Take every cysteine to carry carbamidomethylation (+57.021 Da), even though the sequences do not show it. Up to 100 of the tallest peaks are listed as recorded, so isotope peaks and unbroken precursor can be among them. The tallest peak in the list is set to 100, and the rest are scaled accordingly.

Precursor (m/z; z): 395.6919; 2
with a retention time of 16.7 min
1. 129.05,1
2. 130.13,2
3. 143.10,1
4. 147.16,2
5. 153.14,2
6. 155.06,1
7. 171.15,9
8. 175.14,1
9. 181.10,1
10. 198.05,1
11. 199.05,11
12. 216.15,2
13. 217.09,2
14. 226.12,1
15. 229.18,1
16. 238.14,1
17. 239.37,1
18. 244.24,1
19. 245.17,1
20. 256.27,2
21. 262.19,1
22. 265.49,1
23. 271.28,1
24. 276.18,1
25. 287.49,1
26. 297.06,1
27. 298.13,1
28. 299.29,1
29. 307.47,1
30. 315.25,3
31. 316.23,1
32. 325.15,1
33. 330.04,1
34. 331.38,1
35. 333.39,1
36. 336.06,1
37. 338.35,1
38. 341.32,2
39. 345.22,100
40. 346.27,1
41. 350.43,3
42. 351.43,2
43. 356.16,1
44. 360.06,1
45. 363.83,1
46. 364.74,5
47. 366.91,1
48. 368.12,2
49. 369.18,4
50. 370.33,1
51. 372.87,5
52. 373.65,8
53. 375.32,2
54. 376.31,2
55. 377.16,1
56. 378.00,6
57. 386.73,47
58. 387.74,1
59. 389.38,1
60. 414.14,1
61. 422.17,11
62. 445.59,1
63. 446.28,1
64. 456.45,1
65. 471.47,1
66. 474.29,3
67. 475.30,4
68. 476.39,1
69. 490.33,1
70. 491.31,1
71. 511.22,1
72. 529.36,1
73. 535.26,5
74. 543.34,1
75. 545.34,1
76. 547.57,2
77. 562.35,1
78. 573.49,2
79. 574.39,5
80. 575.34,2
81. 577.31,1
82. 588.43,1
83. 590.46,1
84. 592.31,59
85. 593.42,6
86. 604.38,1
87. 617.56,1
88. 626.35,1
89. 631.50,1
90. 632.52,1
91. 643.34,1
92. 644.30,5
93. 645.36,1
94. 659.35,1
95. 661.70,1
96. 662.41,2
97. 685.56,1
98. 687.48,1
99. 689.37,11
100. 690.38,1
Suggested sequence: TPGICDK 99%
Modified residues: only the fixed ones | Elemental formula: C32H55N9O12S | Monoisotopic mass: 789.3691 Da | Precursor error: +0.2 ppm | Explained intensity: 72% | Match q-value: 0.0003 | From protein: Adenylate kinase (adk, P16304) | Protein positions: 146-152
Peaks accounted for:
m/z 171.15: a2
m/z 199.05: b2
m/z 341.32: a4
m/z 345.22: y6++
m/z 369.18: b4
m/z 370.33: b4 isotope
m/z 386.73: precursor-H2O++
m/z 422.17: y3
m/z 535.26: y4
m/z 574.39: y5-H2O
m/z 575.34: y5-H2O isotope
m/z 592.31: y5
m/z 593.42: y5 isotope
m/z 644.30: b6
m/z 645.36: b6 isotope
m/z 689.37: y6
m/z 690.38: y6 isotope

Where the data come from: Sample: Bacillus subtilis subsp. subtilis str. 168. Conditions of this sample: strain: 168 trp+; material: cells; extract: trypsin digest; method: LTQ Orbitrap Elite, CID. Proteins were subjected to digestion with trypsin. Tandem mass spectra were obtained by CID. The fragment scans are low resolution (about ±0.5 m/z).